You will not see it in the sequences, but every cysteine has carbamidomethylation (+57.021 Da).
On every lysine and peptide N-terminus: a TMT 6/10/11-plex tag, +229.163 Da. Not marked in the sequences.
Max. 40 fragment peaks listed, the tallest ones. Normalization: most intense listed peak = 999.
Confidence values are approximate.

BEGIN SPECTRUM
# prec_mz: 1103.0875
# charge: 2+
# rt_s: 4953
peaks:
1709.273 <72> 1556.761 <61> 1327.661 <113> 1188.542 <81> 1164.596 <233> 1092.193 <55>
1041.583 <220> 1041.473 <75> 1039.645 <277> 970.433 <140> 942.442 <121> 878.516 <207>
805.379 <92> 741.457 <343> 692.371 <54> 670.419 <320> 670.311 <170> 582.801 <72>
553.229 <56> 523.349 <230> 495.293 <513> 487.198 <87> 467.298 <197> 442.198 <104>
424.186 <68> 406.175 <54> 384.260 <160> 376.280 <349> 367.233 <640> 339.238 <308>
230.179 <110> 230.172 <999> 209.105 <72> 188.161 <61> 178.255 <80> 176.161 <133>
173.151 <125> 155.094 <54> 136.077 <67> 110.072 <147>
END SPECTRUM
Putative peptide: HQPGTGEIDYHAFFK
Confidence: 0.99
Elemental formula: C97[13C]8H151N23[15N]2O27
Theoretical neutral mass: 2204.1420 Da
Mass error: +8.3 ppm
Species: Desulfitobacterium hafniense
Precursor neutral mass: 2204.160 Da
Order not shown by the fragments: P3-D9
Assigned peaks:
110.072: Imm-H
136.077: Imm-Y
209.105: int HA
230.172: tag ion
339.238: a1
367.233: b1
376.280: y1
442.198: int PGTGE
467.298: a2
487.198: int DYHA
495.293: b2
523.349: y2
582.801: b9^2+
670.419: y3
741.457: y4
878.516: y5
1041.583: y6
1164.596: b9
1327.661: b10

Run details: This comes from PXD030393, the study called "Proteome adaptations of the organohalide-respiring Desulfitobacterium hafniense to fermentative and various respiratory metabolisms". The sample was sourced from Desulfitobacterium hafniense DCB-2. Conditions of this sample: strain: DCB-2; material: cells; extract: OFF-Gel peptide fraction; fraction: 07. Proteins were proteolysed with trypsin. Acquired on Orbitrap Fusion Lumos with HCD.